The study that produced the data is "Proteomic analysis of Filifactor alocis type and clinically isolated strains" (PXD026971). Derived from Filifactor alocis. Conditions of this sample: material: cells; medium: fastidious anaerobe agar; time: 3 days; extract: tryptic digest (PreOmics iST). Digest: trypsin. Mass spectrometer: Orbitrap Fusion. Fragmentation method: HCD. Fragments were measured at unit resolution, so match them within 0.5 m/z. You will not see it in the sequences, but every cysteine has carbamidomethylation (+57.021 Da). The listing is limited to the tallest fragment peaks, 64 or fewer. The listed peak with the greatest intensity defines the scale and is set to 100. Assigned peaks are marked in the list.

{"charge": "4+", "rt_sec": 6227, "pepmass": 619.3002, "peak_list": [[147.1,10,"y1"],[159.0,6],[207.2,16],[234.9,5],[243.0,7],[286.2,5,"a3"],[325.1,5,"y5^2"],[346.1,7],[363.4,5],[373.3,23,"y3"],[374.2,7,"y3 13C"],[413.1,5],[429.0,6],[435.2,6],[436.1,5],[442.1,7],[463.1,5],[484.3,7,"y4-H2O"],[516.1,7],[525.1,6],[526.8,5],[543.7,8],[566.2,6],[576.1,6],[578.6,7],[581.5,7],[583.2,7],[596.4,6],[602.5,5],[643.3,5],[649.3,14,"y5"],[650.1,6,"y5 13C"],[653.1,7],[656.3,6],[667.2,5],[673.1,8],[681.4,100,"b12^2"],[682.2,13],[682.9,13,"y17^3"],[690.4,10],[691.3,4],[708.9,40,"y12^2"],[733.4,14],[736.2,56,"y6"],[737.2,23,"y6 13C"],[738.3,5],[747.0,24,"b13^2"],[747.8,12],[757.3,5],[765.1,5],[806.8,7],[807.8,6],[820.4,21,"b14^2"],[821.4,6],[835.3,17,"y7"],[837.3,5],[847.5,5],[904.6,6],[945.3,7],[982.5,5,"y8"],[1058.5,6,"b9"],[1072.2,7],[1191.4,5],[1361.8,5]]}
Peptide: LSLDEIHHIMDGMFVSFEPEK - 99%
Formula: C111H168N26O34S2
Calculated monoisotopic mass: 2473.1658 Da
Error: +2.4 ppm
Taxon: Filifactor alocis
Observed mass: 2473.172 Da